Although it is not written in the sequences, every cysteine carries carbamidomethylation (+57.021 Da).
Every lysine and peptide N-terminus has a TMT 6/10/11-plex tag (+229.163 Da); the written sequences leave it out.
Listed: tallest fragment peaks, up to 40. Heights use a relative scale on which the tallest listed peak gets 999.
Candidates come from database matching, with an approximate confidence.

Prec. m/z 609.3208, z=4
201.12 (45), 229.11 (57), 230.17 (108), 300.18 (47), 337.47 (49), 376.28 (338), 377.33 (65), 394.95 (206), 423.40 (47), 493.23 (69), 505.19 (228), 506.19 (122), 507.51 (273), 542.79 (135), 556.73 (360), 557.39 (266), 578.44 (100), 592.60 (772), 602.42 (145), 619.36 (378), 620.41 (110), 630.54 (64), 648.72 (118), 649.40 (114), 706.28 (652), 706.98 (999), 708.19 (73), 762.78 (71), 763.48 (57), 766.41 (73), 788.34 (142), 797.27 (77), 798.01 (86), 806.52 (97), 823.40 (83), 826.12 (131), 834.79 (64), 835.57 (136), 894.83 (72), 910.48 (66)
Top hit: GDRDDGPAVAIDLSGFNEK, 0.99
Modifications: only the fixed ones | Elemental formula: C99[13C]8H170N26[15N]2O36 | Monoisotopic mass: 2433.2542 Da | Mass error: -0.0 ppm | Source protein: Plastin-1 (Pls1, Q3V0K9) | Residues: 312-330 | Species: Mus musculus | Observed mass: 2433.254 Da | Residues the ladder does not order: G1-D5, P7-A8
Explained peaks:
mz,ion
376.28,y1
505.19,y2
619.36,y3
766.41,y4
823.40,y5
910.48,y6
788.34,b5
394.95,b5++
423.40,b6++
507.51,b8++
556.73,b9++
592.60,b10++
648.72,b11++
706.28,b12++
762.78,b13++
806.52,b14++
834.79,b15++
826.12,b15-H2O++
377.33,y1 isotope
620.41,y3 isotope

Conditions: Species of origin: Mus musculus. Proteolysis was carried out with trypsin. MS used: Orbitrap Eclipse. Fragments were measured at unit resolution, so match them within 0.5 m/z.